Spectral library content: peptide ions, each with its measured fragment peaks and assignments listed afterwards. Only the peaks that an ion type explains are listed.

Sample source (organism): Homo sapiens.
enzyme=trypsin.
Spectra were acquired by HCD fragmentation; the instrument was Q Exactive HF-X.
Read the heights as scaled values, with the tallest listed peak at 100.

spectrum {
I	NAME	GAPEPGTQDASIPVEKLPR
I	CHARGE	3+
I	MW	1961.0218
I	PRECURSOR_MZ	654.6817
       m/e        int        Ion
--------------------------------
    175.12         16         y1
    226.12         13         b3
    272.17         17         y2
    355.16          7         b4
    384.19          7 PGTQ internal
    385.25          8         y3
    419.76         59       y7++
    499.21         14 PGTQD internal
    513.35         10         y4
    570.25          7 PGTQDA internal
    642.40         16         y5
    741.45          7         y6
    755.90          5      y14++
    756.41          7  y14++ 13C
    795.42          6  y15-H2O++
    795.92          9  y15-NH3++
    804.44        100      y15++
    838.51         81         y7
    868.95          8      y16++
   1038.61          8         y9
   1109.65          8        y10
   1224.69          5        y11
}
Estimated confidence: 99%

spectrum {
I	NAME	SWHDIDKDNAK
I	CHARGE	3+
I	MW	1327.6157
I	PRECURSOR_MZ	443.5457
       m/e        int        Ion
--------------------------------
    110.07         95 immonium H
    129.10         81     y1-H2O
    130.09         37     y1-NH3
    147.11         58         y1
    159.09         17 immonium W
    201.12         10     y2-NH3
    218.15         13         y2
    246.12         73         a2
    253.09         37 HD internal
    274.12         20         b2
    279.65          7   y5-NH3++
    288.16          8       y5++
    324.15          7 WH internal
    332.19         13         y3
    345.67          4       y6++
    352.51         12      y9+++
    366.18          6 HDI internal
    402.22          9       y7++
    411.18          9         b3
    414.53          7     y10+++
    437.87          4 prec-NH3+++
    447.22         22         y4
    459.73         10       y8++
    481.20         12 HDID internal
    519.25         12   y9-H2O++
    526.20         16         b4
    528.26        100       y9++
    575.32         13         y5
    621.30          9      y10++
    690.34         13         y6
    754.32          6         b6
    803.43          9         y7
    918.45         16         y8
}
Estimated confidence: 99%

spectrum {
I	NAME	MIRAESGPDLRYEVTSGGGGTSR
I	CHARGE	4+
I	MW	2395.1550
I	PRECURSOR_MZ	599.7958
       m/e        int        Ion
--------------------------------
    175.12         22         y1
    201.61          9   y4-H2O++
    230.12         18   y5-H2O++
    258.63          8   y6-H2O++
    262.15         11         y2
    363.20          9         y3
    420.22         19         y4
    477.24         41         y5
    534.26         63         y6
    562.29          9 LRYE internal
    591.28         78         y7
    678.32         50         y8
    745.36         16         b7
    759.87        100      b13++
    779.36         12         y9
    809.40         57      b14++
    850.92         34  b15-H2O++
    859.93         26      b15++
    903.43          8      b16++
    931.95          9      b17++
    957.44         29         b9
}
Estimated confidence: 99%